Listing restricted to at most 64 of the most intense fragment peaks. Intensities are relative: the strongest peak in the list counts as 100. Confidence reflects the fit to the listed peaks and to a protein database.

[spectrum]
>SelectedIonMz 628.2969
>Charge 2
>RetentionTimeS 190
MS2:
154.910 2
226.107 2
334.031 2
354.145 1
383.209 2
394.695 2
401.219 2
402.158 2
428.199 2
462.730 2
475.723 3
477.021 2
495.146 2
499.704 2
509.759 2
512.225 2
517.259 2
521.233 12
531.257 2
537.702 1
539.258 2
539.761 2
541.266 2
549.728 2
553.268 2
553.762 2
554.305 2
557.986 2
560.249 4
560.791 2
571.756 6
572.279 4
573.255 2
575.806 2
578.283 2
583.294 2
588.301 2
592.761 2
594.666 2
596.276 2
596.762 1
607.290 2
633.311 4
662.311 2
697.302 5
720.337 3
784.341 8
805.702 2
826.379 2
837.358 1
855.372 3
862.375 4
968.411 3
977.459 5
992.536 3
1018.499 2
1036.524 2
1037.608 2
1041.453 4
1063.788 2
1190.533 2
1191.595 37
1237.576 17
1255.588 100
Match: LTWASHEKM[Oxidation]H
Probability: 98%
Calculated mass: 1254.5815 Da; Mass error: -1.8 ppm; Cleavages seen: 6 of 9; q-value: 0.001; Protein's organism: Homo sapiens; Measured neutral mass: 1254.579 Da; Peptide ends: one end was not made by the enzyme; Residues the ladder does not order: E7-H10
What each peak is: b(3)-H2O at 383.209, b(3) at 401.219, y(7) 2+ at 428.199, y(8)-H2O 2+ at 512.225, y(8) 2+ at 521.233, y(9)-CH4SO 2+ at 539.761, y(4) at 560.249, y(9) 2+ at 571.756, y(5)-CH4SO at 633.311, y(5) at 697.302, y(6)-CH4SO at 720.337, y(6) at 784.341, y(7)-H2O at 837.358, y(7) at 855.372, y(8)-CH4SO at 977.459, b(9)-CH4SO at 1036.524, y(8) at 1041.453, prec at 1255.588

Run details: Organism(s): Homo sapiens. Enzyme: trypsin. Spectra were acquired by CID fragmentation; the instrument was timsTOF Pro.